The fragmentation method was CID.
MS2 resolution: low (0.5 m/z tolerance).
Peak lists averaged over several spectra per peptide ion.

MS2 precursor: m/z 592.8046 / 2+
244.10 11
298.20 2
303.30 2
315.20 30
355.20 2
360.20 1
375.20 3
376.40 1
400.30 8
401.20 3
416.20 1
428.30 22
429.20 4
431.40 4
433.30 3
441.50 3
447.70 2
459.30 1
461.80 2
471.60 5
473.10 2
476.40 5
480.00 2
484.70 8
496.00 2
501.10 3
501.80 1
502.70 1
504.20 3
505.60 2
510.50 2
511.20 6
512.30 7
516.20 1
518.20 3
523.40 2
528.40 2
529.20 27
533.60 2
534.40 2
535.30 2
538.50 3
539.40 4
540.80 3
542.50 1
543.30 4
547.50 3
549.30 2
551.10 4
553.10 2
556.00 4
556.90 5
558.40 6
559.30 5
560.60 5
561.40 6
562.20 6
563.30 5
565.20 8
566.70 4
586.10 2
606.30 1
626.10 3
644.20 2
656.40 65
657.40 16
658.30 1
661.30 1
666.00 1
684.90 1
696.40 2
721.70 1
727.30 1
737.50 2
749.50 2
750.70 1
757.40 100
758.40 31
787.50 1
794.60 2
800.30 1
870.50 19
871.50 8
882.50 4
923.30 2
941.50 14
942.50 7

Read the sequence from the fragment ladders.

The precursor at m/z 592.8046, charge 2+, has a neutral mass of 1183.595 Da.

We read the y series from the C-terminus, starting from water plus a proton (19.018):
y2 303.30: +284.28 = a gap (could be F + H, or H + M(+15.99), or K/Q + R, in either order)
y4 559.30: +256.00 = perhaps K/Q + K/Q
y5 656.40: +97.10 = P
y6 757.40: +101.00 = T
y7 870.50: +113.10 = L/I
y8 941.50: +71.00 = A
Spacing between the final y ion and MH+: 243.10 = a gap (could be D + K/Q, or E + N, or G + W, or R + S, in either order)

b fragments, read from the N-terminus, starting with one proton (1.007):
b2 244.10: +243.09 = a gap (could be D + K/Q, or E + N, or G + W, or R + S, in either order)
b3 315.20: +71.10 = A
b4 428.30: +113.10 = L/I
b5 529.20: +100.90 = T
b(n) 882.50: +353.30 = an open gap
From the end of the b ladder to the whole peptide (MH+, less water): 284.09 = a gap (could be F + H, or H + M(+15.99), or K/Q + R, in either order)

Reading, N- to C-terminus: <gap 243.09>ALTP<gap 256.00><gap 284.28> (unresolved stretches are given as masses). Read L as L or I.

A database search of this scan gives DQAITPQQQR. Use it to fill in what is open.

243.09 Da is DQ, whose residues add up to 243.086.
256.00 Da is QQ, whose residues add up to 256.117.
284.28 Da is QR, whose residues add up to 284.160.
Total: 1183.595 Da calculated, 1183.595 Da from the precursor.

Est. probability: 99%
Ions assigned:
mz,ion
244.10,b2
298.20,b3-NH3
303.30,y2
315.20,b3
400.30,a4
428.30,b4
429.20,b4 isotope
511.20,b5-H2O
512.30,b5-NH3
529.20,b5
559.30,y4
656.40,y5
657.40,y5 isotope
757.40,y6
758.40,y6 isotope
870.50,y7
871.50,y7 isotope
882.50,b8
941.50,y8
942.50,y8 isotope